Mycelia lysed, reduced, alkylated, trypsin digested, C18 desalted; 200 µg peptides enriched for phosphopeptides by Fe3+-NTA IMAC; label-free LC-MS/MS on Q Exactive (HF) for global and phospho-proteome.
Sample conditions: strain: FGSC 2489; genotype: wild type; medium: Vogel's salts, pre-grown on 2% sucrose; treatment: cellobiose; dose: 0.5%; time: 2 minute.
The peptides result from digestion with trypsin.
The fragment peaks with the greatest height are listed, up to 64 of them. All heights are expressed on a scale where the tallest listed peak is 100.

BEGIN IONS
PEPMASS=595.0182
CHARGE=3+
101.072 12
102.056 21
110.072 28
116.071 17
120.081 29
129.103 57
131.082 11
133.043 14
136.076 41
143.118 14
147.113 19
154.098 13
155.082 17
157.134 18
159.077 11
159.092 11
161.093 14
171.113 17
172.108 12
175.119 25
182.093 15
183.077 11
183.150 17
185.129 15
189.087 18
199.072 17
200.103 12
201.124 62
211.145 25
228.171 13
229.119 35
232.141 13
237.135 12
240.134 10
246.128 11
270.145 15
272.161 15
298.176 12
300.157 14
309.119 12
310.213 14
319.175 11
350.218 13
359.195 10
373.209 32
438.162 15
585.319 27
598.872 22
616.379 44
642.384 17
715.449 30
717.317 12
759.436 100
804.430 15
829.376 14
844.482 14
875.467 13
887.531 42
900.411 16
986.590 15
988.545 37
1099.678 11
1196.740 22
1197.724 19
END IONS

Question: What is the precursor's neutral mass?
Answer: The expression (m/z − 1.00728) × 3 evaluates to 1782.033 Da.

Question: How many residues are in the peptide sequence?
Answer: Number of residues: 17.

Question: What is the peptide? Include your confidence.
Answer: VESALSPLVKPSVSTLR, probability 99%

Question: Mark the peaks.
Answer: 175.119 [y1], 759.436 [y7], 887.531 [y8], 986.590 [y9], 1099.678 [y10], 1196.740 [y11], 598.872 [y11^2], 642.384 [y12^2], 229.119 [b2], 201.124 [a2], 272.161 [internal SAL], 298.176 [internal LSP], 310.213 [internal PLV], 359.195 [internal SALS], 102.056 [Imm-E]

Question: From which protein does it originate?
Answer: Pyrroline-5-carboxylate reductase (pro-1, Q12641), residues 68 to 84.